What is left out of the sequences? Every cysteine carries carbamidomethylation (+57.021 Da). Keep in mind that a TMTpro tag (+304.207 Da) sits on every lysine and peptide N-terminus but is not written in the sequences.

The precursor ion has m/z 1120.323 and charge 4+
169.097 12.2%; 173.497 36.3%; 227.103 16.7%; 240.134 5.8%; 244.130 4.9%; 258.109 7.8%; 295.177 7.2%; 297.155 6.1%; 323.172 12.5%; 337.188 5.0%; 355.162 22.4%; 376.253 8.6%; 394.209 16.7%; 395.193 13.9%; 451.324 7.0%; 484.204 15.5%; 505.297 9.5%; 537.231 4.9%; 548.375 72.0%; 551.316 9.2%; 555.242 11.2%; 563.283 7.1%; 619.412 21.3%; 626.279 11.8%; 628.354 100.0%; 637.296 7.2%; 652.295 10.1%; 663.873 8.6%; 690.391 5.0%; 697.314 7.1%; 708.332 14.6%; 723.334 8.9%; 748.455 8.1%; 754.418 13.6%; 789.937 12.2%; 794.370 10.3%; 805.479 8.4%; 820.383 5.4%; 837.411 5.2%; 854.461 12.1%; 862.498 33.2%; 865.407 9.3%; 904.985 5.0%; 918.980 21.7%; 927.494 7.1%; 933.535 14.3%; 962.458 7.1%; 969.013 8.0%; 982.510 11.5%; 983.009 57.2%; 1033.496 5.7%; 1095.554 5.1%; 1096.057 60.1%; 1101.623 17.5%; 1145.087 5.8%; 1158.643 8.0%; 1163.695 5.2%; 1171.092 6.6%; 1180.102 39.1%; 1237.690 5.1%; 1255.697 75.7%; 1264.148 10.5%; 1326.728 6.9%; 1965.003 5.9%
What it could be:
- AEPEKSEGAAEEQPEPAPAPEQEAAAPGPAAGGEAPK | 0.99
Mods: only the fixed ones
Chemical formula: C175[13C]21H308N44[15N]6O68
Calculated mass: 4477.2707 Da
Matched intensity: 83%
Cleavages seen: 23 of 36
From protein: Brain acid soluble protein 1 (Basp1, Q91XV3)
Organism: Mus musculus
Order not shown by the fragments: P3-K5, S6-E7, G8-A9, P14-E15, P16-A17, P18-A19, P20-A25, P29-A30
Matched peaks:
451.324 → y(1) +K
548.375 → y(2) +P
619.412 → y(3) +A
748.455 → y(4) +E
805.479 → y(5) +G
862.498 → y(6) +G
933.535 → y(7) +A
1101.623 → y(9) +PA
551.316 → y(9)^2+
1158.643 → y(10) +G
1255.697 → y(11) +P
628.354 → y(11)^2+
1326.728 → y(12) +A
663.873 → y(12)^2+
376.253 → b(1) +A
505.297 → b(2) +E
1163.695 → b(5) +PEK
690.391 → b(7)^2+ +SE
754.418 → b(9)^2+ +GA
789.937 → b(10)^2+ +A
854.461 → b(11)^2+ +E
918.980 → b(12)^2+ +E
1965.003 → b(13) +Q
983.009 → b(13)^2+
1096.057 → b(15)^2+ +PE
1180.102 → b(17)^2+ +PA
1264.148 → b(19)^2+ +PA
1237.690 → y(11)-H2O
1171.092 → b(17)-H2O^2+
169.097 → internal PA
227.103 → internal EP
240.134 → internal APA
258.109 → internal EQ
297.155 → internal AAPG
323.172 → internal APGP
337.188 → internal PAPA
355.162 → internal EQP
394.209 → internal PGPAA
395.193 → internal PEPA
484.204 → internal EEQP
555.242 → internal PEQEA
563.283 → internal PEPAPA
626.279 → internal PEQEAA
652.295 → internal PAPEQE

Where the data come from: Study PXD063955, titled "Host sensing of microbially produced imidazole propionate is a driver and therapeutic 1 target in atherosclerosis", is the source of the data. The sample material stems from Mus musculus. Proteins were digested with trypsin. The mass spectrometer used was Orbitrap Fusion, with HCD as the fragmentation method.